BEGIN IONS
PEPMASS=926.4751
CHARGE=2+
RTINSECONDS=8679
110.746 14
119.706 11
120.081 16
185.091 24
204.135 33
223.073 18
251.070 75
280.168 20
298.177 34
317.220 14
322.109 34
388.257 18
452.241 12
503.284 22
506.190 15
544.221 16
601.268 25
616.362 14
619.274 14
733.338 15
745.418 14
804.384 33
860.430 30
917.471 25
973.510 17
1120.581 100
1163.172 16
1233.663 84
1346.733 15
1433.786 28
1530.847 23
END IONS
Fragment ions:
mz,ion
120.08,imm. F
185.09,PS internal
204.14,y2
223.07,a2
251.07,b2
280.17,PSI-H2O internal
298.18,PSI internal
317.22,y3
322.11,b3
388.26,y4
503.28,y5
506.19,b5
601.27,b6-H2O
616.36,y6
619.27,b6
745.42,y7
860.43,y8
917.47,p-H2O++
973.51,y9
1120.58,y10
1233.66,y11
1346.73,y12
1433.79,y13
1530.85,y14
Best hit: SM[+31.9898]APSIIFIDEIDAIGK
Chance of being right: 90%
Other possibilities: none close
Chemical formula: C82H134N18O28S | Calculated monoisotopic mass: 1850.9336 Da | Cleavages seen: 14 of 16 | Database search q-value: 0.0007 | Taxon: Saccharomyces cerevisiae | Observed mass: 1850.936 Da | Residues whose order the peaks leave open: S1-M2, G16-K17

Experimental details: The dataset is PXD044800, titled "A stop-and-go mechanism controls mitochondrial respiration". The sample comes from Saccharomyces cerevisiae. Sample details: material: mitochondria. The peptides result from digestion with trypsin. The mass spectrometer used for acquisition was Orbitrap Exploris 480.